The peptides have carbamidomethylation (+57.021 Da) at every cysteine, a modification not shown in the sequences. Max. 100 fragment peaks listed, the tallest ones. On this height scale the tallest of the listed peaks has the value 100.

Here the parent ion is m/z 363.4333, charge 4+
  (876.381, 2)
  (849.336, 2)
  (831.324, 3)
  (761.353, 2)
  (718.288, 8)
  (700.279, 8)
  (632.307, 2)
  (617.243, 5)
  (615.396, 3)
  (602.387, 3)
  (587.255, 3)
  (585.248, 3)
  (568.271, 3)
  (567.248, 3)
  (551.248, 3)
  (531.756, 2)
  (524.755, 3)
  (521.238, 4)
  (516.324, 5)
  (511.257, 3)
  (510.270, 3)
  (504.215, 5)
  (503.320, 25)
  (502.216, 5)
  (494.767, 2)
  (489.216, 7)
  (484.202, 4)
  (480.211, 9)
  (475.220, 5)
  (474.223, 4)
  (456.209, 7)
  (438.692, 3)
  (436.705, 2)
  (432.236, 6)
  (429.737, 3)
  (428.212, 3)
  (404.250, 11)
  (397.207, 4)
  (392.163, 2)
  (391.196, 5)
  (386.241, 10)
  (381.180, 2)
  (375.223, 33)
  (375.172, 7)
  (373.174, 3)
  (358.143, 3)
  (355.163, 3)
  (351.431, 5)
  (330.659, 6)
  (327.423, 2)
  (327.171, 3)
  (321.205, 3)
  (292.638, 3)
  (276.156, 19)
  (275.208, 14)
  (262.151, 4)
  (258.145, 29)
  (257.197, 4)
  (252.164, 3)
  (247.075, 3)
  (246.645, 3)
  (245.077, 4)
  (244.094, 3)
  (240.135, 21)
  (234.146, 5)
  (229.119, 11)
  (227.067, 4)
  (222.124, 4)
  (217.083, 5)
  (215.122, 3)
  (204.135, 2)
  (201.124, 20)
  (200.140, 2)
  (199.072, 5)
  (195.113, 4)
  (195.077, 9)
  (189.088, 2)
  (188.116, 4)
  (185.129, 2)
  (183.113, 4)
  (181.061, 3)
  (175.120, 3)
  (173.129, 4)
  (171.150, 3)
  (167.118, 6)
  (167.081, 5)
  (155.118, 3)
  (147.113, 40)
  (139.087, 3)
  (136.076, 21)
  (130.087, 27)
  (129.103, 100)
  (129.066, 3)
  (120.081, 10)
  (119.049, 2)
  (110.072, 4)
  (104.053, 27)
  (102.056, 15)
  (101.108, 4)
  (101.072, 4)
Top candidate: KMDEKEDTVVEK
Estimated confidence: 0.95
Lower-ranked matches: MDEKEDTVVEKK (prob. 0.05)
Modified residues: none
Monoisotopic mass: 1449.7021 Da
Share of listed intensity explained: 48%
Backbone bonds with an ion: 9 of 11
Order not fixed by the main ion series: K1-D3
Fragment annotation for the leading candidate: 147.113 = y(1)+, 276.156 = y(2)+, 375.223 = y(3)+, 188.116 = y(3)++, 375.172 = b(3)+, 504.215 = b(4)+, 632.307 = b(5)+, 761.353 = b(6)+, 381.180 = b(6)++, 876.381 = b(7)+, 438.692 = b(7)++, 489.216 = b(8)++, 129.103 = y(1)-H2O+, 130.087 = y(1)-NH3+, 258.145 = y(2)-H2O+, 358.143 = b(3)-NH3+, 244.094 = b(4)-NH3++, 480.211 = b(8)-H2O++, 101.108 = a(1)+, 355.163 = internal DEK-H2O, 373.174 = internal DEK, 474.223 = internal KEDT, 502.216 = internal DEKE, 102.056 = imm. E, 104.053 = imm. M

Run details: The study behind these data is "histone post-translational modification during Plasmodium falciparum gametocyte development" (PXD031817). The sample is from Plasmodium falciparum 3D7. Sample conditions: strain: 3D7; material: gametocytes; extract: acid-extracted histones, in-gel digest. Digest: trypsin. What were the spectra measured on? Q Exactive Plus.